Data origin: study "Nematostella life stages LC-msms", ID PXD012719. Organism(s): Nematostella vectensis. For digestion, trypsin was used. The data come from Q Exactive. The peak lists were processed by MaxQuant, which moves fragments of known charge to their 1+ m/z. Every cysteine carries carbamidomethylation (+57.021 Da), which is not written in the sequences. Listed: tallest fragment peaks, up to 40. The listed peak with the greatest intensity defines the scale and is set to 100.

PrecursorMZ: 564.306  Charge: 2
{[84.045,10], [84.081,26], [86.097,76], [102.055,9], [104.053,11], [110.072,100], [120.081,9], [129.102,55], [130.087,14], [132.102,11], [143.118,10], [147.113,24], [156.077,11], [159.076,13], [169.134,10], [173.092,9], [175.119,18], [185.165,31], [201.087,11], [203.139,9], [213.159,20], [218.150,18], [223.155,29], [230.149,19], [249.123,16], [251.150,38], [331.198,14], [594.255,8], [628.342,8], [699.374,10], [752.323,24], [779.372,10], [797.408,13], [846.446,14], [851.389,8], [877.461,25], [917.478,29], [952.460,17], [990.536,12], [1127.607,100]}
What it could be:
* HLDSAVSSIAK: 0.90
Modifications: none; Calculated mass: 1126.5982 Da; Matched intensity: 59%; Bond coverage: 4 of 10; Protein: Uncharacterized protein (NEMVEDRAFT_v1g248749, A8DUP4); Position in protein: 274-284
Fragment assignments:
ion	m/z
imm. H	110.072
precursor	1127.607
imm. L/I	86.097
y1-H2O	129.102
b2	251.150
a2	223.155
imm. K-NH3	84.081
y9	877.461
y1	147.113
y2	218.150
y1-NH3	130.087
y10	990.536
b8-H2O	779.372